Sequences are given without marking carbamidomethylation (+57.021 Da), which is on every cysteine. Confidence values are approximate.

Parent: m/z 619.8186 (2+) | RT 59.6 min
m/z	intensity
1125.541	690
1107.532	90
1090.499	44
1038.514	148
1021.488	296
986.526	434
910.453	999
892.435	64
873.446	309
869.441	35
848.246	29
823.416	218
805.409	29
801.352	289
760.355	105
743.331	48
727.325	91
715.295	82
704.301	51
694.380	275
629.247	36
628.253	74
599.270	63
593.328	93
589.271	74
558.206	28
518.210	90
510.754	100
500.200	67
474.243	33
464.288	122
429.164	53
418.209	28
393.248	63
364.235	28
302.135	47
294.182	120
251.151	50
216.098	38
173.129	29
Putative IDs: {"ISQSETEAVFK": "99%"}
Modifications: none | Elemental formula: C54H87N13O20 | Calculated mass: 1237.6190 Da | Precursor error: +2.9 ppm | Matched intensity: 61% | Bond coverage: 9 of 10 | Precursor neutral mass: 1237.623 Da
Peak identities:
* 294.18 = y_2
* 393.25 = y_3
* 464.29 = y_4
* 593.33 = y_5
* 694.38 = y_6
* 823.42 = y_7
* 910.45 = y_8
* 1038.51 = y_9
* 1125.54 = y_10
* 805.41 = y_7-H2O
* 892.44 = y_8-H2O
* 1021.49 = y_9-NH3
* 510.75 = y_9-H2O++
* 1107.53 = y_10-H2O
* 173.13 = a_2
* 216.10 = int. SQ
* 302.14 = int. TEA

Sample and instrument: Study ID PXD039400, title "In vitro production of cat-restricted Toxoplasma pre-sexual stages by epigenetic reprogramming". Species listed for the study: Homo sapiens and Toxoplasma gondii RH. Recorded for this sample: strain: RH AP2XII-1 mAID / AP2XI-2 mAID; material: infected human foreskin fibroblast cells; genotype: AP2XII-1 and AP2XI-2 conditional double knockdown (auxin-inducible degron); treatment: indole-3-acetic acid (AP2 depletion); time: 48 h; medium: DMEM with 10% fetal bovine serum. Cleaved with trypsin. Acquired on Q Exactive HF.